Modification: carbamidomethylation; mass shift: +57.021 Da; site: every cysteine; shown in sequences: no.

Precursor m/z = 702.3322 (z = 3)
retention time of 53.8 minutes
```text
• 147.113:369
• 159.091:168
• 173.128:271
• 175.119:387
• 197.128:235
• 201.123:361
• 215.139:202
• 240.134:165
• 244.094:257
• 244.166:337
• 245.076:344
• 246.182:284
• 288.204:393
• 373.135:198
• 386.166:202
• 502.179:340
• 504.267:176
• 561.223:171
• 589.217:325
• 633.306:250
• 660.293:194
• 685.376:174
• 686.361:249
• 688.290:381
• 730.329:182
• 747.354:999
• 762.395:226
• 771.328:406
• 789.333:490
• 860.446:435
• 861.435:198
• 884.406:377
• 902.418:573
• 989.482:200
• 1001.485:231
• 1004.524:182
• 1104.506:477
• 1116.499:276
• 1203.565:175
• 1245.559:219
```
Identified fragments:
y6 747.35
b7 902.42
b6 789.33
y9 1104.51
y7 860.45
b6-H2O 771.33
b5 688.29
b7-H2O 884.41
y1 147.11
int. VT 201.12
int. DE 245.08
int. NEEE 502.18
b4 589.22
y2 246.18
b9 1116.50
int. VT-CO 173.13
int. NE 244.09
y5 633.31
int. TL-H2O 197.13
b8 1001.49
b10 1245.56
int. TL 215.14
b6-H2O²⁺ 386.17
y8 989.48
int. NEE 373.14
a5 660.29
y6-NH3 730.33
y4 504.27
y10 1203.57
a4 561.22
ID: YCQHVTLVDEINEEEVK (secure, 99%)
Modified residues: only the fixed ones | Formula: C90H141N23O33S | Explained intensity: 79% | Backbone bonds with an ion: 12 of 16 | From protein: Integrin beta (DPMN_036861, A0A9D4MDC5) | Residues whose order the peaks leave open: Y1-H4

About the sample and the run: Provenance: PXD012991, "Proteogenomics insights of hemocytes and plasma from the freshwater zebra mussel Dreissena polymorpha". The sample material stems from Dreissena polymorpha. The proteins were cleaved with trypsin. Acquisition was done on Q Exactive.